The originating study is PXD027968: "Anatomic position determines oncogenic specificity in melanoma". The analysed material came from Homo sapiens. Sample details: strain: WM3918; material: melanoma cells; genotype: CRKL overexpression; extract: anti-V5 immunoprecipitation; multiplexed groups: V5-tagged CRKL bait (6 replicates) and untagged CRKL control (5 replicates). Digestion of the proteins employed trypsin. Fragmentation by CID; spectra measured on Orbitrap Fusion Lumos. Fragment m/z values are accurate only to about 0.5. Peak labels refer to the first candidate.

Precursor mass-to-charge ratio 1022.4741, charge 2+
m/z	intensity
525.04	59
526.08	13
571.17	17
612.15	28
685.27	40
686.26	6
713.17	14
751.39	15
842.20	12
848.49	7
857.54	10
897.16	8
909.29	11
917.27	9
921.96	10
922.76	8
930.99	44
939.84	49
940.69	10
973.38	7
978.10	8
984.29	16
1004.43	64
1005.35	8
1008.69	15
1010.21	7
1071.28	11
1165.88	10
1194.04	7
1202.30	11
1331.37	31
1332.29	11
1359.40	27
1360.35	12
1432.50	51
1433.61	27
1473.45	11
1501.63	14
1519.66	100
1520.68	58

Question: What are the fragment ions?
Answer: 525.04 (y4), 612.15 (y5), 713.17 (y6), 842.20 (y7), 973.38 (y8), 1359.40 (y12), 1473.45 (y13), 571.17 (b3), 685.27 (b4), 984.29 (b7), 1071.28 (b8), 1202.30 (b9), 1331.37 (b10), 1432.50 (b11), 1519.66 (b12), 1501.63 (b12-H2O), 526.08 (y4 iso1), 686.26 (b4 iso1), 1332.29 (b10 iso1), 1360.35 (y12 iso1), 1433.61 (b11 iso1), 1520.68 (b12 iso1)

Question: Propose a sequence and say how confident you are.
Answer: (tmt)-DILNPDSSMETSPDFF - confident

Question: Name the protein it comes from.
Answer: Gamma-interferon-inducible protein 16 (IFI16, Q16666), residues 769 to 784.

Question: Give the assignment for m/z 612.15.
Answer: The peak at m/z 612.15 is y5: the last 5 residues (SPDFF), charge 1+.

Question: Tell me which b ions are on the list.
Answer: b3, b4, b7, b8, b9, b10, b11 and b12.

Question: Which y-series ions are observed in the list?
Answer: y4, y5, y6, y7, y8, y12 and y13.